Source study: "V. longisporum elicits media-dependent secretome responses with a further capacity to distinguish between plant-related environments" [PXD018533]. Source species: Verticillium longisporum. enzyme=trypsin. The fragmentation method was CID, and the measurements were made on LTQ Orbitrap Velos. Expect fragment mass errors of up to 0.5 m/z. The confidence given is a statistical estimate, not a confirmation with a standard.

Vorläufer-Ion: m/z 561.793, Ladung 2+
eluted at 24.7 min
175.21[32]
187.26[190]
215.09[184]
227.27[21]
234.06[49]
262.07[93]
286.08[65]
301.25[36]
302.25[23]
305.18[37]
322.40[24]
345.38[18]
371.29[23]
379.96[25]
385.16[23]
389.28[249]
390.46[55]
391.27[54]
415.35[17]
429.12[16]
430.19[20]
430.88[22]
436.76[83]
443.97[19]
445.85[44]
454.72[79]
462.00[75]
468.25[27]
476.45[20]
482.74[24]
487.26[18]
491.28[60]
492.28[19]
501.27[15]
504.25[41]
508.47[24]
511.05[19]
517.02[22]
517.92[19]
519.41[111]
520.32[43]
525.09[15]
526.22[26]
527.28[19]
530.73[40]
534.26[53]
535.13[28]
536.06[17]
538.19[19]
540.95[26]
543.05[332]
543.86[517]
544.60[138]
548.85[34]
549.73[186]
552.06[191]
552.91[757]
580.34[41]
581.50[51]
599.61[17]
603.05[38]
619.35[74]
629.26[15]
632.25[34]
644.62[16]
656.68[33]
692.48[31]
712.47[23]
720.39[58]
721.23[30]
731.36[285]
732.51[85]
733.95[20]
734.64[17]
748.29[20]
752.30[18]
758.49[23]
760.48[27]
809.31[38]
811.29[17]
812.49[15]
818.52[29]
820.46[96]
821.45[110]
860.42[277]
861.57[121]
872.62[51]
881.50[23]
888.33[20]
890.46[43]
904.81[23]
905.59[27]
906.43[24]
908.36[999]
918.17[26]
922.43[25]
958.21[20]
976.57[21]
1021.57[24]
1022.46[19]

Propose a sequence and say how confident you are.
TLSTTQWSAK
Conf.: 0.99
Lower-ranked matches: -

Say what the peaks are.
908.36 (y8), 552.91 (p-H2O++), 187.26 (a2), 215.09 (b2), 821.45 (y7), 619.35 (y5), 491.28 (y4), 720.39 (y6), 890.46 (y8-H2O), 504.25 (b5), 305.18 (y3), 632.25 (b6), 721.23 (y6 M+1), 818.52 (b7), 905.59 (b8), 1021.57 (y9), 385.16 (b4-H2O), 976.57 (b9), 492.28 (y4 M+1), 1022.46 (y9 M+1)

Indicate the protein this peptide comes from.
Carboxylic ester hydrolase (BN1723_006810, A0A0G4NHP9), residues 79 to 88; the same sequence is also encoded elsewhere (other genes: 1).

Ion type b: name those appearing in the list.
b2, b5, b6, b7, b8 and b9.

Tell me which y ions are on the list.
y3, y4, y5, y6, y7, y8 and y9.